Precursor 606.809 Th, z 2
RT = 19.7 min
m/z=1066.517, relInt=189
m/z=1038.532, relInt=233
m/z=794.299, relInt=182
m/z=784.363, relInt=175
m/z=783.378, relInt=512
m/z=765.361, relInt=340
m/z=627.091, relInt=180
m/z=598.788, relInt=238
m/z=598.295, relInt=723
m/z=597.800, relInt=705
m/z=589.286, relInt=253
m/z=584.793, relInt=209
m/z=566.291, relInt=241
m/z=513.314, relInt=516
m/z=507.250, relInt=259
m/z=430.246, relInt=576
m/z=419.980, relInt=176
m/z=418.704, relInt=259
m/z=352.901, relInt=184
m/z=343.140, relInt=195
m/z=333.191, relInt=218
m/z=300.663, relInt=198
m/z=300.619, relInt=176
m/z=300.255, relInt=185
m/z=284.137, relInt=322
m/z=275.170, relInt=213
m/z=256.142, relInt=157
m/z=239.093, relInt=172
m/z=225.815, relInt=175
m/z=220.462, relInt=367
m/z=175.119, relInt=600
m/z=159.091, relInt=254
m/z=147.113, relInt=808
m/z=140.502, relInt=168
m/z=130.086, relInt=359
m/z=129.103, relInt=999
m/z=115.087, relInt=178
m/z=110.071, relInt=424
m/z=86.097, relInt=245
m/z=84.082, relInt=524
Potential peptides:
  HRTETGTPWK (prob. 0.90)
Elemental formula: C53H81N17O16
Calculated monoisotopic mass: 1211.6047 Da
Cleavages seen: 3 of 9
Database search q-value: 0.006
Protein's organism: Homo sapiens
Stretches of unproven order: H1-T7
Peak labels:
- 84.082: immonium K-17
- 110.071: immonium H
- 129.103: y1-18
- 130.086: y1-17
- 147.113: y1
- 159.091: immonium W
- 333.191: y2
- 430.246: y3
- 597.800: precursor-18^2
- 598.295: precursor-17^2
- 765.361: b7-18
- 783.378: b7
- 1066.517: b9

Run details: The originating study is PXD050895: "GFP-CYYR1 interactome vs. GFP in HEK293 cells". Sample: Homo sapiens. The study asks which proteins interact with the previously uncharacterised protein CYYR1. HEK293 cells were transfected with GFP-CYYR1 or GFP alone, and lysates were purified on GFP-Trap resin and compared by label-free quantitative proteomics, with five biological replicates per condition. Conditions of this sample: strain: HEK293; material: cell lysate; extract: GFP-Trap affinity pull-down. Enzymatic digestion was performed using trypsin. Instrument used: Q Exactive HF-X. Fragmentation used: HCD.